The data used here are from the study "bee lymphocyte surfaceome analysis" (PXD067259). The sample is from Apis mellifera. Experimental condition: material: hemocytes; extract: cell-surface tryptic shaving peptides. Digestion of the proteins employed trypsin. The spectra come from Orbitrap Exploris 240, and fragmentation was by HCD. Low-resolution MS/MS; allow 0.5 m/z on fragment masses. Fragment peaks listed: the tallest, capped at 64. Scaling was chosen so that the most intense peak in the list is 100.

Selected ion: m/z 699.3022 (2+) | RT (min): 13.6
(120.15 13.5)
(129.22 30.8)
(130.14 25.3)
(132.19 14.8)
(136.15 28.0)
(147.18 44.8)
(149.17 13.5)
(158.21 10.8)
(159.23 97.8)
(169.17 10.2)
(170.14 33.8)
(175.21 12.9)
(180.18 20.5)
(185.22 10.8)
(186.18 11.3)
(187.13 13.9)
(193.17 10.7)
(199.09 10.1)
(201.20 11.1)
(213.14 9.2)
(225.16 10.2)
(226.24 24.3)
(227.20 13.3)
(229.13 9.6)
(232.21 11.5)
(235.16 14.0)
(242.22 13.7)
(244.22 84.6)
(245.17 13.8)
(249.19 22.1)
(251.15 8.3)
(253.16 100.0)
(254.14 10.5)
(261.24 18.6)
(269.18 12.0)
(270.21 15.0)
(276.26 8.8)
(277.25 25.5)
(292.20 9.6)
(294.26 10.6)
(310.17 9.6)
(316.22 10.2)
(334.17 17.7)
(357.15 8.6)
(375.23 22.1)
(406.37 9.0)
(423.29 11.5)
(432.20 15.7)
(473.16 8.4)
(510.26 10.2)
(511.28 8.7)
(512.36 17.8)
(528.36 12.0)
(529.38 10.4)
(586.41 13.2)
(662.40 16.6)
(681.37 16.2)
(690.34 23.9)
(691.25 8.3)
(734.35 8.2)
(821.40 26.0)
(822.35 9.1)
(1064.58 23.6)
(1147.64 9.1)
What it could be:
- WM[Oxidation]SSSQYHMPK (prob. 99%)
PTMs: oxidation on M2; Formula: C61H88N16O18S2; Calculated mass: 1396.5904 Da; Backbone bonds with an ion: 5 of 10; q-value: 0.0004; From protein: Hexamerin 70c (Hex70c, A0A8U1C2Y4); Residues: 244-254; Order not fixed by the main ion series: W1-M2, S3-Y7
What each peak is: {"y1-H2O+": 129.22, "imm(Y)": 136.15, "y1+": 147.18, "y2-H2O+": 226.24, "y2+": 244.22, "b2-H2O+": 316.22, "b2+": 334.17, "y3-H2O+": 357.15, "y3+": 375.23, "y4+": 512.36, "p-H2O++": 690.34, "y9+": 1064.58}